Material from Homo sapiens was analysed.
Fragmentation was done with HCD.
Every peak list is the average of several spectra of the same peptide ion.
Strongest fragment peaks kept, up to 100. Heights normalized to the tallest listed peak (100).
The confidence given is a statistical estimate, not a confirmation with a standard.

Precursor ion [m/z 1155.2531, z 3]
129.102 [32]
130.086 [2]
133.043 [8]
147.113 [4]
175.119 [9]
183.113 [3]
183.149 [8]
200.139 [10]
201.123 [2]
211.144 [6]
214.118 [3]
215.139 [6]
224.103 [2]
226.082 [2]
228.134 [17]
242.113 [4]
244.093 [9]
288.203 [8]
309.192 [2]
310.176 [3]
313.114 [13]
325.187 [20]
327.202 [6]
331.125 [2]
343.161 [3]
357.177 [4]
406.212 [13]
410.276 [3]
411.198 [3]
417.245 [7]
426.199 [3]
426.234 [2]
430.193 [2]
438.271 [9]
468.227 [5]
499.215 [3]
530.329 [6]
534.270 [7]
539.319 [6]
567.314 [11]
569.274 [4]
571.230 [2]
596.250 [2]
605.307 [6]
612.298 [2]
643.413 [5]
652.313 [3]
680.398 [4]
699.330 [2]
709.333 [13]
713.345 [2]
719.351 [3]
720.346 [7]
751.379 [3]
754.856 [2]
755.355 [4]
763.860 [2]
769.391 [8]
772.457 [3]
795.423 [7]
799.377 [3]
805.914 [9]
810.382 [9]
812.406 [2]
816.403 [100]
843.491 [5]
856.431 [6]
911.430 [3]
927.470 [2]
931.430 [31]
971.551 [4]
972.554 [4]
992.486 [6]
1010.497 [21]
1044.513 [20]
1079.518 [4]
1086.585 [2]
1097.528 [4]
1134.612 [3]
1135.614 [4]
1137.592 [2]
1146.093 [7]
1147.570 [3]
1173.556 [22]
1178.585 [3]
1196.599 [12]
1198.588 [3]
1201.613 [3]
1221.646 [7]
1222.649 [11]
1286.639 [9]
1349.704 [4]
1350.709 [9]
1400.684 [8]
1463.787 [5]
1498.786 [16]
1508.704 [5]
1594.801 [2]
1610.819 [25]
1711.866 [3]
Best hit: GPSPPC[Carbamidomethyl]ITTVSVNESLLTPLNLEIDPNAQC[Carbamidomethyl]VK
Chance of being right: 99%
Mods: carbamidomethylation on C6 and carbamidomethylation on C30
Elemental formula: C149H247N39O51S2
Calculated mass: 3462.7375 Da
Marked peaks:
y1-H2O	129.102
y1-NH3	130.086
immonium C(cam)	133.043
y1	147.113
int TV-H2O	183.113
int PL-CO	183.149
int LN-CO	200.139
int TV	201.123
int PL	211.144
a3	214.118
int IT	215.139
b3-H2O	224.103
int NE-H2O	226.082
int LN	228.134
b3	242.113
int NE	244.093
int NES-H2O	313.114
int PLN	325.187
int NES	331.125
int VNE	343.161
int NLE	357.177
y3	406.212
int PNAQ	411.198
int TPLN	426.234
int SVNE	430.193
int PLNL	438.271
int PPC[Carbamidomethyl]I	468.227
y4	534.270
int PLNLE	567.314
int PPC[Carbamidomethyl]IT	569.274
int PNAQC[Carbamidomethyl]	571.230
b6	596.250
y5	605.307
int PSPPC[Carbamidomethyl]I	652.313
int PLNLEI	680.398
b7	709.333
y6	719.351
y7-NH3	799.377
y14^2	805.914
b8	810.382
y7	816.403
y15^2	856.431
b9	911.430
y8	931.430
b10-H2O	992.486
b10	1010.497
y9	1044.513
b11-H2O	1079.518
b11	1097.528
y10	1173.556
b12-H2O	1178.585
b12	1196.599
y11	1286.639
y12	1400.684
b15-H2O	1508.704
y14	1610.819
y15	1711.866